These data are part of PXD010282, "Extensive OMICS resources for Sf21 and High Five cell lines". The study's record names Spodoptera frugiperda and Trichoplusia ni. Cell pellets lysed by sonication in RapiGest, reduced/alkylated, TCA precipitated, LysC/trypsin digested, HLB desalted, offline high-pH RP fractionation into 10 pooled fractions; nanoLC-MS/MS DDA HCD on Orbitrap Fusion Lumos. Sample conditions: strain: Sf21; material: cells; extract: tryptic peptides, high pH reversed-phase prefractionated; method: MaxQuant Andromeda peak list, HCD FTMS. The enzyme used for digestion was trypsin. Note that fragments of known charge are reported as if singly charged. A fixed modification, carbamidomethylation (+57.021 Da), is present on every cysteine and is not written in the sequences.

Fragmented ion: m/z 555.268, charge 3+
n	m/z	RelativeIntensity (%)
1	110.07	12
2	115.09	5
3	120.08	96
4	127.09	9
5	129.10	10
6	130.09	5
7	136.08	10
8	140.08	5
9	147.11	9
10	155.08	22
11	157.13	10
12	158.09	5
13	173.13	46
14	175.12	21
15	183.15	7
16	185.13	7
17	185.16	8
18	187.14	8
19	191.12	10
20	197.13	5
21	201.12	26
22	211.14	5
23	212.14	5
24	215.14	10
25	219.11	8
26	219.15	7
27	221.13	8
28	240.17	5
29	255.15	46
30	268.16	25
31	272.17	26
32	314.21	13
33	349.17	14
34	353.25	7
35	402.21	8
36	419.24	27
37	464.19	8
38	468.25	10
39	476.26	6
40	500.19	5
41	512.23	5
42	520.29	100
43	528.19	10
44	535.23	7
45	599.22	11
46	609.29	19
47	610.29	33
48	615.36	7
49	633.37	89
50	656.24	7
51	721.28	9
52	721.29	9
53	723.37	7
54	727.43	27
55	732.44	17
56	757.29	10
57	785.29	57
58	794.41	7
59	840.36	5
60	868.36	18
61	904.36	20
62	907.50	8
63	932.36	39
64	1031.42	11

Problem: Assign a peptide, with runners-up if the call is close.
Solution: M(ox)DQHAGEFVITFPR (99%)

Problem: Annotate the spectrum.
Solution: 110.07 is H immonium, 120.08 is F immonium, 158.09 is y1-NH3+, 175.12 is y1+, 187.14 is int(IT-CO), 197.13 is int(IT-H2O), 215.14 is int(IT), 255.15 is y2-NH3+, 272.17 is y2+, 314.21 is int(VIT), 402.21 is y3-NH3+, 419.24 is y3+, 464.19 is b4-CH4SO+, 500.19 is a4+, 520.29 is y4+, 528.19 is b4+, 535.23 is b5-CH4SO+, 599.22 is b5+, 615.36 is y5-H2O+, 633.37 is y5+, 656.24 is b6+, 721.29 is b7-CH4SO+, 732.44 is y6+, 757.29 is a7+, 785.29 is b7+, 868.36 is b8-CH4SO+, 904.36 is a8+, 932.36 is b8+, 1031.42 is b9+

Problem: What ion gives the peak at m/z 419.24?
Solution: m/z 419.24 is y3+: the last 3 residues (FPR), charge 1+.